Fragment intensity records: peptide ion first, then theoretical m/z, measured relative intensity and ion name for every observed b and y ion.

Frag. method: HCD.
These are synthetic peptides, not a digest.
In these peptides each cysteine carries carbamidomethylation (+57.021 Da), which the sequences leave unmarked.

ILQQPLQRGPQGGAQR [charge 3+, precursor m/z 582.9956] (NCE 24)
175.119 | 1% y1
227.175 | 10% b2
355.234 | 10% b3
357.188 | 1% y7^2
385.699 | 1% y8^2
431.236 | 1% y4
463.749 | 4% y9^2
483.293 | 7% b4
488.258 | 1% y5
489.298 | 1% b8^2
517.809 | 1% b9^2
527.779 | 4% y10^2
566.335 | 1% b10^2
580.345 | 1% b5
584.321 | 3% y11^2
616.316 | 1% y6
630.365 | 1% b11^2
632.847 | 100% y12^2
658.875 | 1% b12^2
693.429 | 1% b6
696.876 | 37% y13^2
713.369 | 1% y7
760.906 | 39% y14^2
770.390 | 1% y8
817.448 | 5% y15^2
821.488 | 1% b7
1034.611 | 1% b9

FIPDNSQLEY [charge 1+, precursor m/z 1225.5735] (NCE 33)
261.160 | 13% b2
311.124 | 5% y2
424.208 | 7% y3
552.266 | 9% y4
587.282 | 5% b5
674.314 | 9% b6
802.373 | 25% b7
915.457 | 8% b8
965.421 | 100% y8
1078.505 | 5% y9

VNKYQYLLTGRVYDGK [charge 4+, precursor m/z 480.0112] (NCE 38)
147.113 | 44% y1
204.134 | 100% y2
214.119 | 7% b2
319.161 | 17% y3
342.214 | 4% b3
397.711 | 4% y7^2
448.235 | 25% y8^2
482.225 | 9% y4
504.777 | 33% y9^2
505.277 | 22% b4
561.319 | 11% y10^2
562.311 | 1% b9^2
568.642 | 4% y14^3
571.970 | 5% b14^3
581.293 | 2% y5
633.336 | 8% b5
642.851 | 6% y11^2
706.880 | 3% y12^2
737.394 | 2% y6
788.412 | 4% y13^2
794.416 | 20% y7
796.399 | 6% b6
895.463 | 48% y8
1008.547 | 27% y9
1121.631 | 15% y10
1284.695 | 12% y11

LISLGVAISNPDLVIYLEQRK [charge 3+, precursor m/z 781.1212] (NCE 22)
147.113 | 3% y1
227.175 | 24% b2
314.207 | 16% b3
427.292 | 4% b4
484.313 | 7% b5
583.381 | 13% b6
654.419 | 10% b7
687.393 | 7% y11^2
744.414 | 31% y12^2
767.503 | 6% b8
787.930 | 54% y13^2
844.473 | 55% y14^2
854.535 | 6% b9
879.991 | 100% y15^2
929.525 | 27% y16^2
958.036 | 77% y17^2
1014.578 | 14% y18^2
1058.094 | 50% y19^2

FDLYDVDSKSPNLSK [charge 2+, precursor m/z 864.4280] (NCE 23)
147.113 | 10% y1
234.145 | 32% y2
263.103 | 11% b2
376.187 | 37% b3
539.250 | 8% b4
558.325 | 43% y5
595.307 | 22% y11^2
645.357 | 53% y6
654.277 | 28% b5
676.838 | 26% y12^2
733.380 | 100% y13^2
753.345 | 12% b6
773.452 | 8% y7
791.375 | 9% b14^2
860.484 | 47% y8
868.372 | 32% b7
975.511 | 59% y9
1074.579 | 26% y10
1170.531 | 25% b10
1189.606 | 51% y11
1494.711 | 10% b13

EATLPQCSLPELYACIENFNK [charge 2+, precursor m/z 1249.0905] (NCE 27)
261.156 | 8% y2
302.135 | 21% b3
408.224 | 7% y3
522.267 | 11% y4
651.310 | 10% y5
924.424 | 10% y7
995.461 | 12% y8
1041.985 | 100% y17^2
1098.527 | 12% y18^2
1158.525 | 11% y9
1497.704 | 83% y12
1697.820 | 10% y14

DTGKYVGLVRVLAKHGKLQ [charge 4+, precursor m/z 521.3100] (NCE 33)
147.076 | 20% y1
217.082 | 10% b2
260.160 | 9% y2
261.161 | 1% y7^3
291.672 | 100% y5^2
355.719 | 3% y6^2
388.255 | 3% y3
391.238 | 2% y7^2
402.198 | 3% b4
445.277 | 37% y4
447.780 | 1% y8^2
473.637 | 5% y13^3
497.314 | 3% y9^2
500.968 | 2% b14^3
506.659 | 12% y14^3
545.306 | 3% b10^2
546.654 | 7% b15^3
561.014 | 36% y15^3
565.262 | 6% b5
582.336 | 30% y5
594.840 | 4% b11^2
603.712 | 10% y16^3
608.360 | 5% b17^3
622.719 | 32% y17^3
624.899 | 2% y11^2
646.055 | 15% b18^3
651.382 | 4% b12^2
656.402 | 3% y18^3
664.330 | 3% b6
681.441 | 2% y12^2
686.901 | 10% b13^2
709.951 | 31% y13^2
721.352 | 2% b7
750.948 | 18% b14^2
759.486 | 19% y14^2
834.436 | 1% b8
841.017 | 15% y15^2